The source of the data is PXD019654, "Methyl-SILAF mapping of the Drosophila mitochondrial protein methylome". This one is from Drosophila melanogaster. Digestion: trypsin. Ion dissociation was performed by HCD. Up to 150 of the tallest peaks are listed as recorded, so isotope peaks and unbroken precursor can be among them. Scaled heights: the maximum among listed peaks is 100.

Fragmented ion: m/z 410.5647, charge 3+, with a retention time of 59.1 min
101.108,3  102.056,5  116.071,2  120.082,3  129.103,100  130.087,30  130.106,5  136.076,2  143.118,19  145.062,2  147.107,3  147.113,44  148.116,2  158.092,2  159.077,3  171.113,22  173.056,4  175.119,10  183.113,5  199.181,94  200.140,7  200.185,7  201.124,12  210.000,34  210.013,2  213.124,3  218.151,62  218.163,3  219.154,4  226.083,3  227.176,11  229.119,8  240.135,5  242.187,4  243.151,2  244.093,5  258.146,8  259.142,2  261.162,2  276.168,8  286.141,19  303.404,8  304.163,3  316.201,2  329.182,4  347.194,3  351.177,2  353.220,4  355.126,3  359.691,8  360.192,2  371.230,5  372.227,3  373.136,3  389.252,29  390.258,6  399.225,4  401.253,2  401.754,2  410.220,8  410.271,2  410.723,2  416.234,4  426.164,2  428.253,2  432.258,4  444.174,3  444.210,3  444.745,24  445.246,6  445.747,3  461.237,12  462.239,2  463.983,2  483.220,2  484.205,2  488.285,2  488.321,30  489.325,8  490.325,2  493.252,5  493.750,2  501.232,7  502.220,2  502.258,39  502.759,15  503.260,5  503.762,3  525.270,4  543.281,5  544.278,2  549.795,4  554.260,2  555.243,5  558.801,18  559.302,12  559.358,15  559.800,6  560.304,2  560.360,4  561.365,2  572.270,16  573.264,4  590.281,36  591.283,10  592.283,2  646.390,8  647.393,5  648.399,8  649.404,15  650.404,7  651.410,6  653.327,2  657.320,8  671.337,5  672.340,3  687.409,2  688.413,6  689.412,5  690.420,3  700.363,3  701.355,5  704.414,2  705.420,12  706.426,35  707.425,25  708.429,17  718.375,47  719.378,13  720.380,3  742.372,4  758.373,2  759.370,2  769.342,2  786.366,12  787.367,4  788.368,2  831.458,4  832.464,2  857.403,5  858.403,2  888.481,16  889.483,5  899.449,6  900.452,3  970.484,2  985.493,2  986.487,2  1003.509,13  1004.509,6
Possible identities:
1. IIDGLKENEAK (99%)
Modified residues: none
Elemental formula: C53H92N14O19
Calculated mass: 1228.6663 Da
Precursor error: +4.8 ppm
Share of listed intensity explained: 65%
Cleavages seen: 10 of 10
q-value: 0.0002
Protein match: GEO07753p1 (Dmel\CG11151, Q9VY92)
Protein positions: 12-22
Species: Drosophila melanogaster
Stretches of unproven order: none
Peak annotations: [(101.108, "imm(K)"), (102.056, "imm(E)"), (129.103, "y1-H2O"), (130.087, "y1-NH3"), (130.106, "y1-H2O isotope"), (143.118, "int GL-CO"), (145.062, "int DG-CO"), (147.113, "y1"), (148.116, "y1 isotope"), (171.113, "int GL"), (173.056, "int DG"), (199.181, "a2"), (200.140, "y2-H2O"), (200.185, "a2 isotope"), (201.124, "y2-NH3"), (218.151, "y2"), (219.154, "y2 isotope"), (226.083, "int EN-H2O"), (227.176, "b2"), (229.119, "int ID"), (240.135, "int KE-H2O"), (242.187, "int LK"), (244.093, "int EN"), (258.146, "int KE"), (286.141, "int IDG"), (329.182, "y3-H2O"), (347.194, "y3"), (351.177, "y6-NH3++"), (355.126, "int ENE-H2O"), (359.691, "y6++"), (360.192, "y6++ isotope"), (371.230, "a4"), (373.136, "int ENE"), (399.225, "b4"), (416.234, "y7++"), (428.253, "int GLKE"), (444.174, "int ENEA"), (444.210, "y4-NH3"), (444.745, "y8++"), (445.246, "y8++ isotope"), (445.747, "y8++ 2nd isotope"), (461.237, "y4"), (462.239, "y4 isotope"), (493.252, "y9-H2O++"), (493.750, "y9-H2O++ isotope"), (501.232, "int KENE"), (502.258, "y9++"), (502.759, "y9++ isotope"), (503.260, "y9++ 2nd isotope"), (503.762, "y9++ 3rd isotope"), (549.795, "y10-H2O++"), (558.801, "y10++"), (559.302, "y10++ isotope"), (559.800, "y10++ 2nd isotope"), (560.304, "y10++ 3rd isotope"), (572.270, "y5-H2O"), (590.281, "y5"), (591.283, "y5 isotope"), (592.283, "y5 2nd isotope"), (700.363, "y6-H2O"), (701.355, "y6-NH3"), (718.375, "y6"), (719.378, "y6 isotope"), (720.380, "y6 2nd isotope"), (831.458, "y7"), (832.464, "y7 isotope"), (888.481, "y8"), (889.483, "y8 isotope"), (985.493, "y9-H2O"), (986.487, "y9-H2O isotope"), (1003.509, "y9"), (1004.509, "y9 isotope")]